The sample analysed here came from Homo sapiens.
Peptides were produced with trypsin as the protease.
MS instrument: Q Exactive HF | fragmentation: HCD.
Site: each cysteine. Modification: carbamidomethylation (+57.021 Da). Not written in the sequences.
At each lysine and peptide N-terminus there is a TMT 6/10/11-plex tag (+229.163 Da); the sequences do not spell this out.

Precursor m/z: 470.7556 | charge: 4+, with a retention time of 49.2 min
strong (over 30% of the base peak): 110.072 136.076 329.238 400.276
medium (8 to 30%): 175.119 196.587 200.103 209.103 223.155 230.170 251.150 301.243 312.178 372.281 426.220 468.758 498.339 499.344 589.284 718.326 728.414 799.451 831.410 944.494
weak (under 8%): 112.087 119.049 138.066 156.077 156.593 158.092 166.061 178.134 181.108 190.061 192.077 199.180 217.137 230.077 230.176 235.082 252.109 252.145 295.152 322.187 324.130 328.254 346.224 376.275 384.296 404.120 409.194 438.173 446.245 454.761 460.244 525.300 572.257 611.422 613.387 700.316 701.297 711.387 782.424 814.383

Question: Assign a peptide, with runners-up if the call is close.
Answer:
- VAVNDAHLLQ[+0.9840]YNHR, probability 0.98

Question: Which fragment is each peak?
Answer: 110.072 -> H immonium, 400.276 -> b2, 329.238 -> b1, 136.076 -> Y immonium, 175.119 -> y1, 728.414 -> b5, 230.170 -> whole tag, 799.451 -> b6, 301.243 -> a1, 831.410 -> y6, 499.344 -> b3, 312.178 -> y2, 426.220 -> y3, 589.284 -> y4, 468.758 -> b7^2+, 718.326 -> y5, 209.103 -> internal-AH, 944.494 -> y7, 251.150 -> internal-HL, 223.155 -> internal-HL-CO, 372.281 -> a2, 613.387 -> b4, 409.194 -> y3-NH3, 324.130 -> internal-DAH, 158.092 -> y1-NH3, 230.077 -> internal-ND, 572.257 -> y4-NH3, 322.187 -> internal-AHL, 782.424 -> b6-NH3, 181.108 -> internal-AH-CO, 814.383 -> y6-NH3, 711.387 -> b5-NH3, 701.297 -> y5-NH3, 252.109 -> internal-NH, 438.173 -> internal-NDAH, 525.300 -> b8^2+, 295.152 -> y2-NH3, 156.593 -> y2^2+, 112.087 -> R-NH3 immonium, 460.244 -> b7-NH3^2+

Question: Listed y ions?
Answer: y1, y2, y3, y4, y5, y6 and y7.